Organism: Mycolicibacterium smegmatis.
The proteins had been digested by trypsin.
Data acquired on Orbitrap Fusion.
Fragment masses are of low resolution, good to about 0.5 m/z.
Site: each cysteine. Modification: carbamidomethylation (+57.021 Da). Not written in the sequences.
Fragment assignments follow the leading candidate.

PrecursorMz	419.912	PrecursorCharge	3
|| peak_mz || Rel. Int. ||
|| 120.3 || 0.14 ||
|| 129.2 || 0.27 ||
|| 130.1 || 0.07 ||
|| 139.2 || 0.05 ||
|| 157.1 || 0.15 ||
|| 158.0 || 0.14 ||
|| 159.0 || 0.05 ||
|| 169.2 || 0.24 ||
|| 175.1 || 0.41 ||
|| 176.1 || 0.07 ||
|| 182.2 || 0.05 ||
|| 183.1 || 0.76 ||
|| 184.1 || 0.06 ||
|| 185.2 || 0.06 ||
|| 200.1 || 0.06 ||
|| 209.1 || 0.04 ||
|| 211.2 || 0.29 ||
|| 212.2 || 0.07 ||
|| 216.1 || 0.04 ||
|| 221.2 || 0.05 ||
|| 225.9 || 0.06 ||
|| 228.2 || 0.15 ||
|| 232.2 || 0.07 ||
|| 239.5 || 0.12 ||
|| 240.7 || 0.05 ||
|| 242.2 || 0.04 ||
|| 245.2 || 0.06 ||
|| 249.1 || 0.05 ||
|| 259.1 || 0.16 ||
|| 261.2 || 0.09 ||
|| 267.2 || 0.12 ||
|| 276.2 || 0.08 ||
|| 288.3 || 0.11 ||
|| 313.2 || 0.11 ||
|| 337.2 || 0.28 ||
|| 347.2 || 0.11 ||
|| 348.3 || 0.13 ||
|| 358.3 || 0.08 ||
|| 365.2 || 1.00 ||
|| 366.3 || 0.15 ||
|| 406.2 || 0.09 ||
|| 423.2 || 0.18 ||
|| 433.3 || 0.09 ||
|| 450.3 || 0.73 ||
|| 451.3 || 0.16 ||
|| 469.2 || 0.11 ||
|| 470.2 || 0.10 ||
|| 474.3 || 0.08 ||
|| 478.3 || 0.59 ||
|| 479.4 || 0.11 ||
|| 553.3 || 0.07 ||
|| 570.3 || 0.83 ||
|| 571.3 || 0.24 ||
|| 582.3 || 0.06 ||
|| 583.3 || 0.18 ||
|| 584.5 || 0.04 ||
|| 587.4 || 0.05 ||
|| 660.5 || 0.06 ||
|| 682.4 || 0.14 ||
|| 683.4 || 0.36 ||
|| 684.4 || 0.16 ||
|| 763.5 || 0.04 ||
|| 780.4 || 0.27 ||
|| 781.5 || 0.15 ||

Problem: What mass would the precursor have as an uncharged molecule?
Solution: 1256.714 Da, where the mass equals 3 times (m/z − 1.00728).

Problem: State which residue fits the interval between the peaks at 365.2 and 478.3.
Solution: They sit 113.1 apart, and that matches leucine or isoleucine (L/I) (residue mass 113.1).

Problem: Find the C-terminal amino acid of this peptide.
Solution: R, arginine.

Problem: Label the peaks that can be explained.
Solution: y1+ = 175.1; y2+ = 276.2; y3+ = 423.2; y4+ = 570.3; y5+ = 683.4; y6+ = 780.4; b2+ = 228.2; b3+ = 365.2; b3++ = 183.1; b4+ = 478.3; b5++ = 288.3; y1-H2O+ = 157.1; y2-NH3+ = 259.1; y3-NH3+ = 406.2; y4-NH3+ = 553.3; b2-NH3+ = 211.2; b3-H2O+ = 347.2; a1+ = 129.2; a2+ = 200.1; a3+ = 337.2; a4+ = 450.3; b3+ isotope = 366.3; b4+ isotope = 479.4; y4+ isotope = 571.3; y5+ isotope = 684.4; y6+ isotope = 781.5

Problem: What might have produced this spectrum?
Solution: RAHLPIFFTR (99%)

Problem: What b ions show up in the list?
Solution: b2, b3, b4 and b5.

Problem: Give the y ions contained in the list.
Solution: y1, y2, y3, y4, y5 and y6.

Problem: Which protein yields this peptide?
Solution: Isochorismatase hydrolase (MSMEI_4027, I7FGE6), residues 91 to 100; number of other genes with the same peptide: 1.

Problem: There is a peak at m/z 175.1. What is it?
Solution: m/z 175.1 is due to y1+, that is, the last residue (R), charge 1+.